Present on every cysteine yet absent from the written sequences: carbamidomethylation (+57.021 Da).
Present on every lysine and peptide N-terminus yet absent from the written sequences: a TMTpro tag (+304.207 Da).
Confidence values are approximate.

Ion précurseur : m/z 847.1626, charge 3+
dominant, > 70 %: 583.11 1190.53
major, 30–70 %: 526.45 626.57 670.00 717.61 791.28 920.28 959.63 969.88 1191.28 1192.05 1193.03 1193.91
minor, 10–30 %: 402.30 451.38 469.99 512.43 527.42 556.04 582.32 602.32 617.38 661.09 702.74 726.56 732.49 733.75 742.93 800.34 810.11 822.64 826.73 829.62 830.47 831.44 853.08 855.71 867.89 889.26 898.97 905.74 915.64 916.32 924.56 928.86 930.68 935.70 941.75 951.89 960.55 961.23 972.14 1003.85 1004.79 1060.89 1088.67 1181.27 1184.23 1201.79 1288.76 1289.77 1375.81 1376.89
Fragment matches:
583.11,b5++
920.28,b11++
717.61,b8-H2O++
626.57,b6++
526.45,b4++
670.00,b7++
959.63,y8
791.28,b9++
969.88,b12++
1060.89,b14-H2O++
1375.81,y12
726.56,b8++
1088.67,y9
602.32,y5
960.55,y8 13C
830.47,y7
469.99,b3++
1376.89,y12 13C
402.30,y3
1201.79,y10
855.71,b10++
1289.77,y11 13C
1288.76,y11
Top candidate: KNSLISSLEEEVSILNR, probability 0.99
Modifications: only the fixed ones
Chemical formula: C98[13C]14H193N25[15N]4O36
Precursor mass error: +5.7 ppm
Intensity explained: 44%
Cleavages seen: 11 of 16
From protein: Nuclear mitotic apparatus protein 1 (NUMA1, Q14980)
Precursor neutral mass: 2538.466 Da
Residues the ladder does not order: K1-S3, S13-I14, L15-R17

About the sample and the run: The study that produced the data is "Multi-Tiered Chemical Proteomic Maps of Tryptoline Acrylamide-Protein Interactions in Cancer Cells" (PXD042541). The sample originates from Homo sapiens. Sample details: strain: Ramos; material: cells. Protease: trypsin. The data were collected using CID fragmentation. Expect fragment mass errors of up to 0.5 m/z.